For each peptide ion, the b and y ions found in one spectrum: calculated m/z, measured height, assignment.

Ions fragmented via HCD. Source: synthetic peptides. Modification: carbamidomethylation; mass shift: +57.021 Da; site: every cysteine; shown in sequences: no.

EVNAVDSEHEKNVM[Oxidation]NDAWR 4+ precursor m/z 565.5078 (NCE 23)
229.1183 <6> [b2]
343.1612 <2> [b3]
432.2354 <4> [y3]
544.5792 <13> [y13^3]
582.9215 <88> [y14^3]
609.9320 <3> [b16^3]
615.9443 <100> [y15^3]
639.6234 <55> [y16^3]
661.3052 <2> [y5]
677.6377 <88> [y17^3]
708.3279 <2> [y11^2]
710.6605 <2> [y18^3]
816.3652 <2> [y13^2]
873.8787 <7> [y14^2]
923.4128 <3> [y15^2]

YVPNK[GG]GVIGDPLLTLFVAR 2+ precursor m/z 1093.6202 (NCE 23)
706.4246 <1> [y6]
716.3726 <2> [b5]
857.0065 <2> [y15^2]
872.4625 <3> [b7]
962.5544 <100> [y17^2]
985.5466 <4> [b8]
1029.6455 <7> [y9]
1144.6725 <1> [y10]
1157.5950 <4> [b10]
1201.6940 <8> [y11]
1314.7780 <5> [y12]
1470.8679 <4> [y14]

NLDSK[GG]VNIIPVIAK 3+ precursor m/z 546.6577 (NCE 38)
147.1128 <10> [y1]
218.1499 <21> [y2]
228.1343 <23> [b2]
264.1812 <8> [y5^2]
331.2340 <28> [y3]
343.1612 <4> [b3]
430.3024 <5> [y4]
527.3552 <100> [y5]
640.4392 <20> [y6]
672.3311 <3> [b5]
753.5233 <6> [y7]
771.3995 <10> [b6]
867.5662 <10> [y8]
885.4424 <8> [b7]
966.6346 <7> [y9]
998.5266 <5> [b8]

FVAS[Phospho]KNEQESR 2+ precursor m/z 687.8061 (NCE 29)
175.1190 <13> [y1]
247.1441 <80> [b2]
262.1510 <70> [y2]
318.1812 <16> [b3]
391.1936 <15> [y3]
519.2521 <29> [y4]
529.2191 <10> [y8^2]
564.7377 <6> [y9^2]
613.2745 <8> [b5]
614.2719 <17> [y10^2]
762.3376 <100> [y6]
890.4326 <27> [y7]
1057.4310 <11> [y8]
1128.4681 <21> [y9]

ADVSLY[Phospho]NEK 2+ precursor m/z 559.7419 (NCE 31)
147.1128 <3> [y1]
187.0713 <15> [b2]
276.1554 <2> [y2]
286.1397 <7> [b3]
373.1718 <6> [b4]
373.6597 <2> [y5^2]
390.1983 <8> [y3]
417.1757 <5> [y6^2]
466.7099 <7> [y7^2]
633.2280 <29> [y4]
729.2855 <2> [b6]
746.3121 <30> [y5]
833.3441 <100> [y6]
843.3284 <2> [b7]
932.4125 <16> [y7]
1047.4395 <4> [y8]

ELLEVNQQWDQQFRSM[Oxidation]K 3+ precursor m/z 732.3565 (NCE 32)
147.1128 <5> [y1]
243.1339 <100> [b2]
294.1482 <3> [y2]
356.2180 <8> [b3]
381.1802 <6> [y3]
470.7371 <4> [y7^2]
485.2606 <5> [b4]
528.2505 <6> [y8^2]
537.2814 <11> [y4]
621.2902 <9> [y9^2]
684.3497 <12> [y5]
685.3195 <8> [y10^2]
749.3488 <10> [y11^2]
806.3702 <33> [y12^2]
812.4083 <10> [y6]
855.9045 <30> [y13^2]
920.4258 <19> [y14^2]
940.4669 <16> [y7]
976.9678 <17> [y15^2]
1055.4939 <14> [y8]
1241.5731 <16> [y9]
1369.6317 <6> [y10]
1497.6903 <1> [y11]

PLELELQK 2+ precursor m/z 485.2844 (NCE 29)
147.1128 <51> [y1]
211.1441 <23> [b2]
275.1714 <30> [y2]
340.1867 <34> [b3]
388.2554 <26> [y3]
453.2708 <5> [b4]
517.2980 <5> [y4]
582.3134 <47> [b5]
630.3821 <50> [y5]
695.3974 <18> [b6]
759.4247 <66> [y6]
872.5088 <100> [y7]

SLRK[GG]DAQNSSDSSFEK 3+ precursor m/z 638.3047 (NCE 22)
147.1128 <12> [y1]
201.1234 <5> [b2]
276.1554 <4> [y2]
357.2245 <5> [b3]
393.2169 <17> [b6^2]
423.2238 <6> [y3]
457.2462 <98> [b7^2]
500.7145 <11> [y9^2]
510.2558 <8> [y4]
514.2676 <78> [b8^2]
557.7836 <80> [b9^2]
564.7438 <14> [y10^2]
597.2878 <21> [y5]
601.2996 <17> [b10^2]
658.8131 <19> [b11^2]
712.3148 <34> [y6]
714.3893 <23> [b5]
745.8452 <5> [b13^2]
778.8448 <4> [y13^2]
785.4265 <25> [b6]
799.3469 <95> [y7]
819.3793 <6> [b14^2]
856.8953 <16> [y14^2]
883.9006 <20> [b15^2]
886.3788 <83> [y8]
913.4850 <19> [b7]
1000.4218 <100> [y9]
1128.4803 <6> [y10]

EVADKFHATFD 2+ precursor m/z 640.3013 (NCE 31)
134.0448 <8> [y1]
229.1183 <63> [b2]
281.1132 <89> [y2]
300.1554 <13> [b3]
382.1609 <19> [y3]
414.2060 <14> [b7^2]
415.1823 <22> [b4]
433.2138 <12> [y7^2]
449.7245 <6> [b8^2]
453.1980 <9> [y4]
490.7273 <8> [y8^2]
500.2484 <39> [b9^2]
526.2458 <39> [y9^2]
543.2773 <15> [b5]
573.7825 <9> [b10^2]
575.7800 <16> [y10^2]
590.2569 <35> [y5]
737.3253 <13> [y6]
827.4046 <23> [b7]
865.4203 <24> [y7]
898.4418 <21> [b8]
980.4472 <36> [y8]
1051.4844 <100> [y9]

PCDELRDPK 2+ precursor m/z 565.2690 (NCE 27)
147.1128 <4> [y1]
244.1656 <100> [y2]
258.0907 <3> [b2]
373.1176 <2> [b3]
443.6898 <3> [b7^2]
502.1602 <1> [b4]
516.7426 <2> [y8^2]
628.3777 <1> [y5]
757.4203 <2> [y6]
872.4472 <5> [y7]
886.3723 <99> [b7]
1032.4779 <3> [y8]

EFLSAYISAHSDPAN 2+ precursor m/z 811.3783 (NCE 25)
133.0608 <26> [y1]
204.0979 <6> [y2]
277.1183 <98> [b2]
301.1506 <81> [y3]
390.2024 <30> [b3]
416.1776 <6> [y4]
477.2344 <12> [b4]
548.2715 <17> [b5]
640.2686 <20> [y6]
661.3066 <7> [b12^2]
673.3228 <9> [y13^2]
709.8329 <8> [b13^2]
711.3348 <42> [b6]
745.3515 <7> [b14^2]
798.3376 <94> [y8]
824.4189 <10> [b7]
911.4218 <80> [y9]
1074.4851 <100> [y10]
1119.5470 <4> [b10]
1145.5222 <48> [y11]
1206.5790 <3> [b11]
1232.5542 <77> [y12]
1321.6060 <56> [b12]
1345.6383 <22> [y13]
1418.6587 <3> [b13]
1489.6958 <7> [b14]

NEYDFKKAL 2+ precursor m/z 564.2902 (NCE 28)
132.1019 <15> [y1]
203.1390 <23> [y2]
244.0928 <96> [b2]
303.7023 <3> [y5^2]
331.2340 <27> [y3]
361.2158 <2> [y6^2]
407.1561 <22> [b3]
442.7475 <38> [y7^2]
459.3289 <15> [y4]
463.2243 <4> [b7^2]
498.7429 <32> [b8^2]
507.2687 <28> [y8^2]
522.1830 <12> [b4]
606.3973 <31> [y5]
669.2515 <4> [b5]
721.4243 <46> [y6]
797.3464 <3> [b6]
884.4876 <100> [y7]
925.4414 <14> [b7]
996.4785 <5> [b8]
1013.5302 <6> [y8]